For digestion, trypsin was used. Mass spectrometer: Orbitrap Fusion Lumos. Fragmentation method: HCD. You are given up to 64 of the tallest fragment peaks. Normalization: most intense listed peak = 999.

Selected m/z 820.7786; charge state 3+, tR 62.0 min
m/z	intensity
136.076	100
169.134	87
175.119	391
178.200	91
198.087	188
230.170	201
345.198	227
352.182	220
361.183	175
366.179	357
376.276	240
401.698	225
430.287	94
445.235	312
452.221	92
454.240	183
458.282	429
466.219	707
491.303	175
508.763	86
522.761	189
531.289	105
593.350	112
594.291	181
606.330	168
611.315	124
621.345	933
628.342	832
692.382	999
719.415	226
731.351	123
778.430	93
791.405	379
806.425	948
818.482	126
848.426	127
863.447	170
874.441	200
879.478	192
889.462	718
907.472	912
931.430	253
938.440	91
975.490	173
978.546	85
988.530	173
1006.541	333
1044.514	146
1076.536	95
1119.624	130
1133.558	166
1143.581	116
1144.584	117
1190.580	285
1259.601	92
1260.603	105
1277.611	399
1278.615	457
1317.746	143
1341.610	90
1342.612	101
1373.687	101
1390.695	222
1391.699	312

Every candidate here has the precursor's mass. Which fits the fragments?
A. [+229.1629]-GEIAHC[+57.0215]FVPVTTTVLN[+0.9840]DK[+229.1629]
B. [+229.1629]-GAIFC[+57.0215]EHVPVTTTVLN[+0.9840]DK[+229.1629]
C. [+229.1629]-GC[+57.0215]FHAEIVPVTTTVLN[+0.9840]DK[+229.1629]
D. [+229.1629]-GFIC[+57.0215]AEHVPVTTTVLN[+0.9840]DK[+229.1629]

Answer: C

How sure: high
Matched peaks: 230.17 [whole tag], 366.18 [b4++], 376.28 [y1], 401.70 [b5++], 466.22 [b6++], 491.30 [y2], 522.76 [b7++], 594.29 [b3], 606.33 [y3], 719.42 [y4], 731.35 [b4], 818.48 [y5], 931.43 [b6], 1044.51 [b7], 1143.58 [b8], 1144.58 [b8 M+1], 1317.75 [y10]